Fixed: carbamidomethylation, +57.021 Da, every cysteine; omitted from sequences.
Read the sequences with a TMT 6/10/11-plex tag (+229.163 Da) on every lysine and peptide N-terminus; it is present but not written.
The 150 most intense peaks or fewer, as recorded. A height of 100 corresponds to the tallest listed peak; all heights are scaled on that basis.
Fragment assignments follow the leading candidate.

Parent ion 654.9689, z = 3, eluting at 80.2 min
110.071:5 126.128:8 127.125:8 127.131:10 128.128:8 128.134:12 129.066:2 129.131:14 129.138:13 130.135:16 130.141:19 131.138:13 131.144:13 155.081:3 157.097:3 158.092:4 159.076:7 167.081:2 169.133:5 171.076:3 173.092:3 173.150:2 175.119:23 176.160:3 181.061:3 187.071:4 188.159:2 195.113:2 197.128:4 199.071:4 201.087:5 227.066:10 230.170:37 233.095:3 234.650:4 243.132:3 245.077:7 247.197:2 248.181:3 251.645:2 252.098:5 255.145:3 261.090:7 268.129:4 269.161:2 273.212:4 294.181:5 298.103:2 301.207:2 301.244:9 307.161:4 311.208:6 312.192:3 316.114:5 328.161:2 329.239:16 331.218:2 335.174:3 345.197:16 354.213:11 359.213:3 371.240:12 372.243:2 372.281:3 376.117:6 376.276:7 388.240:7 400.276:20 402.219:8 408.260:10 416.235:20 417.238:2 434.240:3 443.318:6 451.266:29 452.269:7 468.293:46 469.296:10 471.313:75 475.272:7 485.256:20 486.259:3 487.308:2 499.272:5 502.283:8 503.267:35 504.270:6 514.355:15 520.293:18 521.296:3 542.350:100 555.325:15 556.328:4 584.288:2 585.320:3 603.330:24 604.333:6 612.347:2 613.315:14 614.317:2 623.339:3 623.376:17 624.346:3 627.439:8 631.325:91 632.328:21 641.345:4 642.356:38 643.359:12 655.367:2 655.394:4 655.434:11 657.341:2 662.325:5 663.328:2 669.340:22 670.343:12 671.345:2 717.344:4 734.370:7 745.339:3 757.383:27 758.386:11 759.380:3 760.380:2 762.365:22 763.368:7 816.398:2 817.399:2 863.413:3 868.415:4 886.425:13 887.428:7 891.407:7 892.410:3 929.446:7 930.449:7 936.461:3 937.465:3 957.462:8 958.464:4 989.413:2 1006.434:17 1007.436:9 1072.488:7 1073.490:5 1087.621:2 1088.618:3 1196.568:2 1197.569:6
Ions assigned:
175.119  y1
371.240  y3
468.293  y4
234.650  y4++
555.325  y5
642.356  y6
757.383  y7
886.425  y8
957.462  y9
1072.488  y10
345.197  b1
416.235  b2
503.267  b3
631.325  b4
762.365  b5
891.407  b6
1006.434  b7
158.092  y1-NH3
354.213  y3-NH3
451.266  y4-NH3
269.161  y5-H2O++
868.415  y8-H2O
485.256  b3-H2O
613.315  b4-H2O
745.339  b5-NH3
989.413  b7-NH3
388.240  a2
475.272  a3
603.330  a4
734.370  a5
863.413  a6
159.076  internal AS
169.133  internal PV-CO
173.092  internal AE-CO
187.071  internal DA
195.113  internal PP
197.128  internal PV
201.087  internal AE
227.066  internal ED-H2O
233.095  internal ME-CO
245.077  internal ED
261.090  internal ME
294.181  internal PPV
298.103  internal EDA-H2O
316.114  internal EDA
376.117  internal MED
230.170  cleaved tag
126.128  reporter ion
127.125  reporter ion
127.131  reporter ion
128.128  reporter ion
128.134  reporter ion
129.131  reporter ion
129.138  reporter ion
130.135  reporter ion
130.141  reporter ion
131.138  reporter ion
131.144  reporter ion
372.243  y3 13C
417.238  b2 13C
452.269  y4-NH3 13C
469.296  y4 13C
486.259  b3-H2O 13C
504.270  b3 13C
556.328  y5 13C
604.333  a4 13C
614.317  b4-H2O 13C
632.328  b4 13C
643.359  y6 13C
758.386  y7 13C
763.368  b5 13C
887.428  y8 13C
892.410  b6 13C
958.464  y9 13C
1007.436  b7 13C
1073.490  y10 13C
Proposed peptides: {"DASQMEDAEDSSPPVR": "confident"}
Share of listed intensity explained: 63%
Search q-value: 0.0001
Stretches of unproven order: P14-V15

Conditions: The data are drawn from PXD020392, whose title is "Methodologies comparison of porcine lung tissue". The sample is from Sus scrofa domesticus. The sample: material: lung tissue; tmt mix: control and hydrogen sulfide inhalation lung samples; fraction: fraction 4. Digestion protease: trypsin. MS2 spectra: HCD, acquired on Orbitrap Fusion Lumos.